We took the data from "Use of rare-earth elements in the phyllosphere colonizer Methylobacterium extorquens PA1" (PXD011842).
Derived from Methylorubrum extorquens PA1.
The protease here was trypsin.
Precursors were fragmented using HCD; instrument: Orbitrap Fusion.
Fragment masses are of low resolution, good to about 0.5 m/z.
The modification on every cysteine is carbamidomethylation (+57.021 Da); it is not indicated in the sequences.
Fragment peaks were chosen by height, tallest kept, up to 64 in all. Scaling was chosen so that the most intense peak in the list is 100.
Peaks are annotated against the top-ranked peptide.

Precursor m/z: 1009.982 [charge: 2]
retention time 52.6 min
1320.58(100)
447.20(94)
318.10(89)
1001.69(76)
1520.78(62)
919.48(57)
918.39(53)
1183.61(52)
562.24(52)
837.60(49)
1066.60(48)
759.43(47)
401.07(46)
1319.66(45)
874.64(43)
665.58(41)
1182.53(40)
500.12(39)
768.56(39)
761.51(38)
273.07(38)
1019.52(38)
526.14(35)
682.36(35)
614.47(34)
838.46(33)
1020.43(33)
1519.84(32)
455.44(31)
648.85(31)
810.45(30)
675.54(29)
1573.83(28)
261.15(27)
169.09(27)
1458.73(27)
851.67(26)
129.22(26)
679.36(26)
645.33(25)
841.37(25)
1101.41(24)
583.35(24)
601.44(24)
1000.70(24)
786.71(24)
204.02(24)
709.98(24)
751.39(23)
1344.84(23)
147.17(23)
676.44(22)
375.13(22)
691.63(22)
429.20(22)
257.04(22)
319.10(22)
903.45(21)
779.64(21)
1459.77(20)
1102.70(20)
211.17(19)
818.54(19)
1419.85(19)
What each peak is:
y1	147.17
y2	204.02
y3	261.15
y4	318.10
y5	447.20
y6	562.24
y7	675.54
y9	918.39
y10	1019.52
y11	1182.53
y12	1319.66
y13 2+	709.98
y14	1519.84
b3	273.07
b4	401.07
b5	500.12
b6	601.44
b8	837.60
b10	1101.41
b12	1344.84
b15 2+	851.67
y1-H2O	129.22
y5-H2O	429.20
y14-H2O 2+	751.39
b6-H2O	583.35
b7-H2O	682.36
b8 M+1	838.46
Peptide matches:
1. SGQQVTVHYTGWLDEGGGK (confidence 99%)
Monoisotopic mass: 2017.9494 Da
Explained intensity: 44%
Backbone bonds with an ion: 15 of 18
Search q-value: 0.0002
Protein match: Peptidyl-prolyl cis-trans isomerase (Mchl_5109, B7KU82)
Species: Methylorubrum extorquens
Neutral mass: 2017.949 Da